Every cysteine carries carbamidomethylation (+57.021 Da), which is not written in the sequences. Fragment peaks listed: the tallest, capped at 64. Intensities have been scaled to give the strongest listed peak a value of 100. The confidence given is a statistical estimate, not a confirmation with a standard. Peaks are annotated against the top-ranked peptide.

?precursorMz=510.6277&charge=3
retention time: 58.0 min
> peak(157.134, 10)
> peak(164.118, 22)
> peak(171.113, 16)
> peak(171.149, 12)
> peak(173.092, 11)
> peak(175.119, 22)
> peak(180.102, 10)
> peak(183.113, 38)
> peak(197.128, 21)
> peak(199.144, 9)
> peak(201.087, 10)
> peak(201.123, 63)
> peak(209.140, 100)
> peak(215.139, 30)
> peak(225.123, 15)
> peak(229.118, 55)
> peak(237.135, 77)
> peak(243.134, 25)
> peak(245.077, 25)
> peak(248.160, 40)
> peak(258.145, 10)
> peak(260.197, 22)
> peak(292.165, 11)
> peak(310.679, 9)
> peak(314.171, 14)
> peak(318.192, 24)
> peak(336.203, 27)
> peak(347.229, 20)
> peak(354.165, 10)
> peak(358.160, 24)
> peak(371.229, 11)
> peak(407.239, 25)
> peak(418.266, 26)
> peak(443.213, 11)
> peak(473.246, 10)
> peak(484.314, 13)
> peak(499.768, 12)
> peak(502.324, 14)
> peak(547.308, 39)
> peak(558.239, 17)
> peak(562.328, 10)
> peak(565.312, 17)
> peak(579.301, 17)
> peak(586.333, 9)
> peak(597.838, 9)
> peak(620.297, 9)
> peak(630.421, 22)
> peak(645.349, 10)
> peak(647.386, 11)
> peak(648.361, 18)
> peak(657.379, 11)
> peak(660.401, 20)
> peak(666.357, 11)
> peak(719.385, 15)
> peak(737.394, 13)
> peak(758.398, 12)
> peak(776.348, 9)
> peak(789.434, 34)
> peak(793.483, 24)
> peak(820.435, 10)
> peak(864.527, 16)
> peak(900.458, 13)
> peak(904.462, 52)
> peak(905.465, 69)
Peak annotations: 260.197 = y(2) +LK; 502.324 = y(4) +EI; 630.421 = y(5) +K; 793.483 = y(6) +Y; 864.527 = y(7) +A; 597.838 = y(11)++; 237.135 = b(2) +HV; 336.203 = b(3) +V; 407.239 = b(4) +A; 565.312 = b(6) +TG; 666.357 = b(7) +T; 737.394 = b(8) +A; 900.458 = b(9) +Y; 579.301 = b(11)++ +KE; 484.314 = y(4)-H2O; 318.192 = b(3)-H2O; 719.385 = b(8)-H2O; 209.140 = a(2); 371.229 = int(KEI)
Best hit: HVVATGTAYKEILK (prob. 99%)
Modified residues: none; Elemental formula: C70H116N18O20; Calculated monoisotopic mass: 1528.8613 Da; Precursor error: -0.0 ppm; Matched intensity: 33%; Backbone bonds with an ion: 10 of 13; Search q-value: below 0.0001; Taxon: Ruegeria pomeroyi; Order not fixed by the main ion series: H1-V2, T5-G6, L13-K14

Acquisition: Organisms in this study: Alteromonas macleodii and Ruegeria pomeroyi DSS-3. Conditions of this sample: strain: DSS-3; material: cells; medium: glucose + acetate. Protease: trypsin. Acquired on Orbitrap Fusion.